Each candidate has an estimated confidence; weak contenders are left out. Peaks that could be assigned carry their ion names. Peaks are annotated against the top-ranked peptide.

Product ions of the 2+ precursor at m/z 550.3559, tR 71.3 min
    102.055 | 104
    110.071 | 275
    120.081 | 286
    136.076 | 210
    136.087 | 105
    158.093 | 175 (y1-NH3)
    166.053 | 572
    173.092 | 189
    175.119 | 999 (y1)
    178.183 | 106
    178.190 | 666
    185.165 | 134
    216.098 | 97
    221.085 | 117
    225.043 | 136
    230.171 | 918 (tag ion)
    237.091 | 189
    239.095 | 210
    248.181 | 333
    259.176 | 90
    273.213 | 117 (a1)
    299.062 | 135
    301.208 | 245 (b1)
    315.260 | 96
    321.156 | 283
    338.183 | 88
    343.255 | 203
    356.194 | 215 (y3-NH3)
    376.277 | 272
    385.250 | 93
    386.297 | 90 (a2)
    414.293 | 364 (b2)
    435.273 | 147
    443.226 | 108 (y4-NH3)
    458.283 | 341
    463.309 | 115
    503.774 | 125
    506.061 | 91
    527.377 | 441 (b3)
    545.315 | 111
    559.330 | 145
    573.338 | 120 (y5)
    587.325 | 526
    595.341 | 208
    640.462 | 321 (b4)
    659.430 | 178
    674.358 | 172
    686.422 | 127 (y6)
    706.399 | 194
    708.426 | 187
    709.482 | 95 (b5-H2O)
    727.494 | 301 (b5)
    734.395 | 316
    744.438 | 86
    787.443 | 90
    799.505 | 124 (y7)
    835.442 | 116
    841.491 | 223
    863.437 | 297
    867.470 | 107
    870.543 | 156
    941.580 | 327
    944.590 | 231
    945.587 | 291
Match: [TMT6plex]-ALIISPTR
Match confidence: toss-up
Could also be: [TMT6plex]-ALILSPTR - toss-up

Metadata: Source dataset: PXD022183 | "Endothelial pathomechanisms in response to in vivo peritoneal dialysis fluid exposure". The material is from Homo sapiens. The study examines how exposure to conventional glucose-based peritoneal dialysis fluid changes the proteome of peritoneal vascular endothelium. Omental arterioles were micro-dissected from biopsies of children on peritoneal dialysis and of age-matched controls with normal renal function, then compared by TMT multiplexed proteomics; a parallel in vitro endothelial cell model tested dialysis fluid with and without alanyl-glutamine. Digest: trypsin. Spectra were acquired by HCD fragmentation; the instrument was Q Exactive.